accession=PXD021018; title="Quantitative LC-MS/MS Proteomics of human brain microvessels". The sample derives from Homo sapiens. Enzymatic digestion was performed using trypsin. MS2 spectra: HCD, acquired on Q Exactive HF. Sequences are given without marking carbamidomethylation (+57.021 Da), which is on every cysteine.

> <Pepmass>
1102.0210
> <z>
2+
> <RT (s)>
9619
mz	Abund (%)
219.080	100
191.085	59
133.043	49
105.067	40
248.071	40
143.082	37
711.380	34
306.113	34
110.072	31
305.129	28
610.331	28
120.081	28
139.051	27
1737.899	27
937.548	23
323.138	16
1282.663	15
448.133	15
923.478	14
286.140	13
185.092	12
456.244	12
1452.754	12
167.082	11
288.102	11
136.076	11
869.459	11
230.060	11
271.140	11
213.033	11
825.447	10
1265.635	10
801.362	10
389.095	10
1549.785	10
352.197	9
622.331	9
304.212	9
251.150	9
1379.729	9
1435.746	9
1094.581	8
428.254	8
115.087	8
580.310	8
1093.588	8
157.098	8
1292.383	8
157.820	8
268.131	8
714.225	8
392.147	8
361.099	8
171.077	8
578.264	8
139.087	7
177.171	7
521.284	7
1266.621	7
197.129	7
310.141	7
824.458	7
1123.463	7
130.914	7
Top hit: SMSCPSTGLTEDILTHIGNVA
How sure: probable
Modified residues: only the fixed ones
Calculated monoisotopic mass: 2202.0297 Da
Matched intensity: 57%
Bonds covered: 8 of 20
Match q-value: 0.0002
Source protein: 2-oxoglutarate dehydrogenase complex component E1 (OGDH, Q02218)
Termini: one end was not made by the enzyme
Order not fixed by the main ion series: S1-M2, P5-L9, T10-D12, H16-A21
Fragment matches: 610.331 y(6), 711.380 y(7), 824.458 y(8), 937.548 y(9), 1282.663 y(12), 1737.899 y(17), 869.459 y(17) 2+, 219.080 b(2), 306.113 b(3), 286.140 y(3)-NH3, 456.244 y(5)-NH3, 1265.635 y(12)-NH3, 1435.746 y(14)-NH3, 288.102 b(3)-H2O, 448.133 b(4)-H2O, 191.085 a(2), 157.098 int PS-CO, 167.082 int PS-H2O, 185.092 int PS, 230.060 int SC-H2O, 248.071 int SC, 251.150 int HI, 271.140 int GNV, 352.197 int LTH, 110.072 imm(H), 133.043 imm(C(cam))